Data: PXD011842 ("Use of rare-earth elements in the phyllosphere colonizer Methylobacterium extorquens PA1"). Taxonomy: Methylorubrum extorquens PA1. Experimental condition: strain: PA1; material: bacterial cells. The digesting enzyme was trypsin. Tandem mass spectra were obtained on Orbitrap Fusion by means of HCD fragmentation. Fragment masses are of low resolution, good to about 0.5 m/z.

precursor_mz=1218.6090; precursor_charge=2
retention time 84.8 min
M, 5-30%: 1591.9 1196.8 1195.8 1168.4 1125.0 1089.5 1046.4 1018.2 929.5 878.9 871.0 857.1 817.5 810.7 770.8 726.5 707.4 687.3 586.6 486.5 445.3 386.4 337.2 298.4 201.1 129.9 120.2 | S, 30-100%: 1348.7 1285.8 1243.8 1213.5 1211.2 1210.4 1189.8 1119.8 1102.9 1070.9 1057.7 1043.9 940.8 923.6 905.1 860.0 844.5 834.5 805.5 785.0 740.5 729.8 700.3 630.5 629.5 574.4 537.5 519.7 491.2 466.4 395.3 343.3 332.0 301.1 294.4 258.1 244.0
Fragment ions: y2 294.4; y3 395.3; y4 466.4; y5 537.5; y6 700.3; y16(2+) 923.6; y20(2+) 1168.4; b2 201.1; immonium F 120.2
Ranked matches:
  TVFGWQKPC[Carbamidomethyl]YLLGEGYAATFK 0.90
Modifications: carbamidomethylation on C9
Formula: C116H166N26O30S
Theoretical neutral mass: 2435.1984 Da
Intensity explained: 16%
Backbone bonds with an ion: 8 of 20
Protein: Adenosyl-hopene transferase HpnH (hpnH, A0A1S1P3Y7)
Location: 266-286
Neutral mass: 2435.203 Da
Order taken from the database: F3-W5, Q6-G15, F20-K21